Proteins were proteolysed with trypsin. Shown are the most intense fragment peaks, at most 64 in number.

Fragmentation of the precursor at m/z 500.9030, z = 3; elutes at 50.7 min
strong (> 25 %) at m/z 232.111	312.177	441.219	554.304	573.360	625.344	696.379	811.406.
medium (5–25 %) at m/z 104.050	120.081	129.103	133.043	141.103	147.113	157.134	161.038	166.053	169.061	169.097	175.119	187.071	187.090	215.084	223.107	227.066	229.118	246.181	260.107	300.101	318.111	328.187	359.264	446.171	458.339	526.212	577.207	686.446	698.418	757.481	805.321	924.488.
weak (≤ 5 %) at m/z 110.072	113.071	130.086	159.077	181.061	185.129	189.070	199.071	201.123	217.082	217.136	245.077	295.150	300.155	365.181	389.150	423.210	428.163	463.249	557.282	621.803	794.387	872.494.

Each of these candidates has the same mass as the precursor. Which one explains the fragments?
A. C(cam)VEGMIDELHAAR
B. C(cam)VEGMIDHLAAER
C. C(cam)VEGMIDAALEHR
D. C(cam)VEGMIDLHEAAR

Option C: C(cam)VEGMIDAALEHR.

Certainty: 99%
Annotation: 110.072 is imm H | 133.043 is a1 | 157.134 is int(AL-CO) | 159.077 is int(EG-CO) | 169.061 is int(EG-H2O) | 175.119 is y1 | 185.129 is int(AL) | 187.071 is int(EG) | 189.070 is int(GM) | 201.123 is int(VE-CO) | 229.118 is int(VE) | 232.111 is a2 | 260.107 is b2 | 295.150 is y2-NH3 | 300.101 is int(EGM-H2O) | 300.155 is int(IDA) | 312.177 is y2 | 318.111 is int(EGM) | 389.150 is b3 | 423.210 is y3-H2O | 428.163 is b4-H2O | 441.219 is y3 | 446.171 is b4 | 554.304 is y4 | 577.207 is b5 | 625.344 is y5 | 696.379 is y6 | 794.387 is y7-NH3 | 805.321 is b7 | 811.406 is y7 | 924.488 is y8
Probable co-eluting peptide: EDALDVIVK (2+, m/z 501.28): 147.113 is y1 | 245.077 is b2 | 246.181 is y2 | 359.264 is y3 | 573.360 is y5 | 686.446 is y6 | 757.481 is y7